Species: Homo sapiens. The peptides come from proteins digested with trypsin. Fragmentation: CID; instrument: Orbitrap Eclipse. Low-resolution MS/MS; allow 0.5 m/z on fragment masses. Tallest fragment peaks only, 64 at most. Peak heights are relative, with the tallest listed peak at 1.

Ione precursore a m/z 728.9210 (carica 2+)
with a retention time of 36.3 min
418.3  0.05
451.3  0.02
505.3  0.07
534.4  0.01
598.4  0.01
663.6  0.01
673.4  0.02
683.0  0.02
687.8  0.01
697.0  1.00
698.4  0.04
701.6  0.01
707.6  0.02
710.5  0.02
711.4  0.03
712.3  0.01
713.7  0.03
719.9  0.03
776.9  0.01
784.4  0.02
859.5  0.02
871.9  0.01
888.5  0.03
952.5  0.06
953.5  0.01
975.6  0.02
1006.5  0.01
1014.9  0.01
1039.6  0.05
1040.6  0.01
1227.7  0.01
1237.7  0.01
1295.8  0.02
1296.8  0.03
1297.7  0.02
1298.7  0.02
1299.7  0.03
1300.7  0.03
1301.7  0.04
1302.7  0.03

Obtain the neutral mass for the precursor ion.
Mass (neutral) 1455.827 Da, computed as (m/z − 1.00728) × 2.

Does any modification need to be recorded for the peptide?
Yes. To be listed: a TMTpro tag on the N-terminus, oxidation on M7 and a TMTpro tag on K8.

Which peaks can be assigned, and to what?
  451.3 y1
  598.4 y2
  952.5 y6
  1039.6 y7
  418.3 b1
  505.3 b2
  673.4 b4
  859.5 b6
  1006.5 b7
  719.9 precursor-H2O 2+
  953.5 y6 iso1
  1040.6 y7 iso1

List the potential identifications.
[TMTpro]-LSPAGEM[Oxidation]K[TMTpro] [0.99]

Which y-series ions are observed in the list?
y1, y2, y6 and y7.

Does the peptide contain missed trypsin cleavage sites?
No missed cleavages.

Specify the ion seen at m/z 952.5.
That's y6 at m/z 952.5, in other words the last 6 residues (PAGEMK), charge 1+.